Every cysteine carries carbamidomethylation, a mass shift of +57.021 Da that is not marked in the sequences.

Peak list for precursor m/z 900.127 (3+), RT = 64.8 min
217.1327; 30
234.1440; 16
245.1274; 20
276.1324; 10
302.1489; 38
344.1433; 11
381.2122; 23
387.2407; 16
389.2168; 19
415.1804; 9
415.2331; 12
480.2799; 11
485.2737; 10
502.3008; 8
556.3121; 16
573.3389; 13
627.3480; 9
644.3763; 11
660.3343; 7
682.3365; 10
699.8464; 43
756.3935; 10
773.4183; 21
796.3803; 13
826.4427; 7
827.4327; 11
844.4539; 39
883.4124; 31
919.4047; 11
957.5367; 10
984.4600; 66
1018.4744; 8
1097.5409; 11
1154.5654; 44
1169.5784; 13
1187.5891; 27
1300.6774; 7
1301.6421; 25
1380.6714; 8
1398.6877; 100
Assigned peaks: 217.1327 = internal PF-CO; 234.1440 = y2; 245.1274 = internal PF; 276.1324 = b2; 302.1489 = internal PFG; 344.1433 = internal IDD; 381.2122 = y3; 389.2168 = b3; 415.1804 = internal AIDD; 415.2331 = internal IPFG; 480.2799 = y4; 485.2737 = b4-NH3; 502.3008 = b4; 556.3121 = b5-NH3; 573.3389 = b5; 627.3480 = b6-NH3; 644.3763 = b6; 682.3365 = y6; 699.8464 = y13++; 756.3935 = y14++; 773.4183 = b7; 796.3803 = y7; 826.4427 = b8-H2O; 827.4327 = b8-NH3; 844.4539 = b8; 883.4124 = y8; 957.5367 = b9; 984.4600 = y9; 1097.5409 = y10; 1154.5654 = y11; 1169.5784 = b11-H2O; 1187.5891 = b11; 1300.6774 = b12; 1301.6421 = y12; 1380.6714 = y13-H2O; 1398.6877 = y13
Candidate sequences: {"QFLLAAEAIDDIPFGITSNSDVFSK": "confident"}
PTMs: none
Calculated mass: 2697.3538 Da
Intensity explained: 95%
Bonds covered: 20 of 24
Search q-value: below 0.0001
Source protein: Protein disulfide-isomerase (P4HB, A0A8C0RUF5)
Residues: 173-197

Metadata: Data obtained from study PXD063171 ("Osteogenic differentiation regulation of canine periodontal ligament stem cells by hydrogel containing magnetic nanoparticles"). The sample was sourced from Canis lupus lupus. Conditions of this sample: material: periodontal ligament stem cells. Proteolysis was carried out with trypsin. These spectra were measured on Q Exactive.